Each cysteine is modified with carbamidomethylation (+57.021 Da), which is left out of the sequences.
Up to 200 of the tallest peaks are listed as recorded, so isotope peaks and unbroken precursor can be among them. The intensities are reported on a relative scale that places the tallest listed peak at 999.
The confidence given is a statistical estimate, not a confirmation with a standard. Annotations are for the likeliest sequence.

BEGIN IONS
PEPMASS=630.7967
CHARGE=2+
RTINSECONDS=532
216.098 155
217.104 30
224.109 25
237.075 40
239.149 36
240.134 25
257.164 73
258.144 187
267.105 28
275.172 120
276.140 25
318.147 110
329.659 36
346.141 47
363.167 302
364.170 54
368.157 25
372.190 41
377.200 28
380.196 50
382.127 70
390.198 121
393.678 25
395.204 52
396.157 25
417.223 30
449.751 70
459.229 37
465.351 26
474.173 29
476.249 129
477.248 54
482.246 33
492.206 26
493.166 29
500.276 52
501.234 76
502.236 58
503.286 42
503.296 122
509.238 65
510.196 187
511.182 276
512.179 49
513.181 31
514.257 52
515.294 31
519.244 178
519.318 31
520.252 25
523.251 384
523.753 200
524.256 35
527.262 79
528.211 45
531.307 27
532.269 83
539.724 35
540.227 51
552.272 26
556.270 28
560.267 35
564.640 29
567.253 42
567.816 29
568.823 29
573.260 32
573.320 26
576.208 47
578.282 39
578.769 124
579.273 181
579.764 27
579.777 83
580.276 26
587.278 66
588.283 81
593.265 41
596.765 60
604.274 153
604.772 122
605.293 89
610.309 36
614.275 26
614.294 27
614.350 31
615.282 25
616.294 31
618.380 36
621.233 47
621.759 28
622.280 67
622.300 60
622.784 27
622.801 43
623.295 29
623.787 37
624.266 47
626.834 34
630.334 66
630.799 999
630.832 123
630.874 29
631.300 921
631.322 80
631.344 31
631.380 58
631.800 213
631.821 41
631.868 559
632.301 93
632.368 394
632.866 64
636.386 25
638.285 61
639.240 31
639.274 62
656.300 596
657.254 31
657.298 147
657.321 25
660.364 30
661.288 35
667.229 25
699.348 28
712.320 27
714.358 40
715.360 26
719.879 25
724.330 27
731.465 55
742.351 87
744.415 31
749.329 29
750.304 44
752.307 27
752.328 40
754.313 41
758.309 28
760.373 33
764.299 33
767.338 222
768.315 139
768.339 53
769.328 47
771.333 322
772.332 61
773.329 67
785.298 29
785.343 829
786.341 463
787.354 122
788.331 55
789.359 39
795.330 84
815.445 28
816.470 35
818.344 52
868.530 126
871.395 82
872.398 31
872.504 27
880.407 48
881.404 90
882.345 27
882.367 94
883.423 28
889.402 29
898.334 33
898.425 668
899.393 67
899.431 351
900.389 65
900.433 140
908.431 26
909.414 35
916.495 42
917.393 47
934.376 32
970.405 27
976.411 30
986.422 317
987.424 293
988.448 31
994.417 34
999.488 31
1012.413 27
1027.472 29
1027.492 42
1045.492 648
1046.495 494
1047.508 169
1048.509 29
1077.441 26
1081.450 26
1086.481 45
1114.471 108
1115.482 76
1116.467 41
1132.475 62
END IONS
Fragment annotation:
630.799,parent++
631.300,parent++ iso1
785.343,y6
898.425,y7
1045.492,y8
656.300,y5
1046.495,y8 iso1
786.341,y6 iso1
523.251,y8++
899.431,y7 iso1
986.422,b8
363.167,b3
987.424,b8 iso1
511.182,int EHED
767.338,y6-H2O
523.753,y8++ iso1
510.196,int HEDQ
258.144,y2-NH3
519.244,y4
1047.508,y8 iso2
216.098,b2
657.298,y5 iso1
900.433,y7 iso2
768.315,y6-NH3
476.249,b4
578.769,y9-NH3++
390.198,y3
275.172,y2
1114.471,b9
881.404,y7-NH3
605.293,b5
742.351,b6
871.395,b7
527.262,int FIEH
1115.482,b9 iso1
501.234,y4-H2O
622.280,parent-NH3++
587.278,y9++
509.238,int IEHE
639.274,y5-NH3
638.285,y5-H2O
477.248,b4 iso1
364.170,b3 iso1
768.339,y6-H2O iso1
380.196,int IEH
880.407,y7-H2O
346.141,b3-NH3
1086.481,a9
1027.492,y8-H2O
372.190,y3-H2O
714.358,a6
524.256,y8++ iso2
872.398,b7 iso1
1048.509,y8 iso3
622.784,parent-NH3++ iso1
715.360,a6 iso1
520.252,y4 iso1
Candidate peptides:
#1 SQFIEHEDQK - firm
Chemical formula: C54H81N15O20 | Theoretical neutral mass: 1259.5782 Da | Explained intensity: 60% | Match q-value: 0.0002 | Precursor neutral mass: 1259.579 Da | Stretches of unproven order: none

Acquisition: The sample material stems from Adineta vaga. Sample details: material: whole animal soluble protein extract. Proteolysis: trypsin. The instrument in this experiment was timsTOF Pro.